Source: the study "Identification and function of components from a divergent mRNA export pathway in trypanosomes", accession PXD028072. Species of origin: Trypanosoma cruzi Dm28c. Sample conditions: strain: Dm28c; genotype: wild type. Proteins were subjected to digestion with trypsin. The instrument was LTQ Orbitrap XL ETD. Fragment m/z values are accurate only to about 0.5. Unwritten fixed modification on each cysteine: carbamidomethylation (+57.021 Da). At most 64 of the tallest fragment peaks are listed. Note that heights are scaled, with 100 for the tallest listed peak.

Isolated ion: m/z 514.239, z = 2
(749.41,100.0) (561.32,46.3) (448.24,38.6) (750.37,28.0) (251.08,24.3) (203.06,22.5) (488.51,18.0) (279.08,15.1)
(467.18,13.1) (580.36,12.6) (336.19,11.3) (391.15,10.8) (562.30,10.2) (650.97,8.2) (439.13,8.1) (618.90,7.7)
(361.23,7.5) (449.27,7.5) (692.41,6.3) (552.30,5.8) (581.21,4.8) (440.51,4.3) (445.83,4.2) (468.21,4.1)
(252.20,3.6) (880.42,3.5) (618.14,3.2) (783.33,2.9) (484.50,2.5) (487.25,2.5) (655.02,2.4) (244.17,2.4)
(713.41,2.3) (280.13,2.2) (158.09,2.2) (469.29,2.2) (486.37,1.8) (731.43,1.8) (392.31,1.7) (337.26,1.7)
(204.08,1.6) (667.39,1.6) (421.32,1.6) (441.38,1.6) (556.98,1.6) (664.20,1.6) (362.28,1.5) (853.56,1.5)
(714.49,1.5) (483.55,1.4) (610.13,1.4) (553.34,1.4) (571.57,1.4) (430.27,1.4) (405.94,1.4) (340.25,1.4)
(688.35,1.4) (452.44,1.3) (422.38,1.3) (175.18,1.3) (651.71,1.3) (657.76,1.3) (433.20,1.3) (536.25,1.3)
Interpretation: FMGMISADR, near certain
Modified residues: none
Chemical formula: C43H70N12O13S2
Monoisotopic mass: 1026.4627 Da
Explained intensity: 68%
Bond coverage: 6 of 8
Organism: Trypanosoma cruzi
Precursor neutral mass: 1026.463 Da
Explained peaks: y7 (749.41) | y5 (561.32) | y4 (448.24) | y7 M+1 (750.37) | a2 (251.08) | b2 (279.08) | b4 (467.18) | b5 (580.36) | b3 (336.19) | a4 (439.13) | y3 (361.23) | y6 (692.41) | a5 (552.30) | b5 M+1 (581.21) | b4 M+1 (468.21) | y8 (880.42) | y1-NH3 (158.09) | y3 M+1 (362.28)